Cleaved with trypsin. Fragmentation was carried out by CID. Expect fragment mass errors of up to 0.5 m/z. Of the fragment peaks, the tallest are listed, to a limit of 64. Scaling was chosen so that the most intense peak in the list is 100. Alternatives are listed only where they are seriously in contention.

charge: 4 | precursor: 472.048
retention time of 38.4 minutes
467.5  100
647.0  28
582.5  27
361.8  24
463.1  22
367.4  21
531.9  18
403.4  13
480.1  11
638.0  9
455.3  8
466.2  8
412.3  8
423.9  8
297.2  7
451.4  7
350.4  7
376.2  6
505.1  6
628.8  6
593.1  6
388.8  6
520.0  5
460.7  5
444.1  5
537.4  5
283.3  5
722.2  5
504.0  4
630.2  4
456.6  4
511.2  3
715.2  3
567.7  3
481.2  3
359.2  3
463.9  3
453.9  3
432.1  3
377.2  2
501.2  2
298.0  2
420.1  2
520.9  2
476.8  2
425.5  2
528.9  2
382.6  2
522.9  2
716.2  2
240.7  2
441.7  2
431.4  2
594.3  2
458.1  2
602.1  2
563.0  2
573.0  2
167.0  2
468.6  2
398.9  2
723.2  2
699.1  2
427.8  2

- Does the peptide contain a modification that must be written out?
  Yes, the peptide is modified: a TMT 6/10/11-plex tag on the N-terminus, a TMT 6/10/11-plex tag on K9 and a TMT 6/10/11-plex tag on K10.

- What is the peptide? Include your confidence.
  #1 (+229.16)-HILETESLK(+229.16)K(+229.16) (99%)

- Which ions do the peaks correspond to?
  376.2 = y1, 531.9 = y5(2+), 582.5 = y6(2+), 647.0 = y7(2+), 480.1 = b2, 593.1 = b3, 722.2 = b4, 361.8 = b4(2+), 412.3 = b5(2+), 638.0 = y7-H2O(2+), 403.4 = b5-H2O(2+), 367.4 = y2(2+) or b1, 481.2 = b2 13C, 594.3 = b3 13C, 723.2 = b4 13C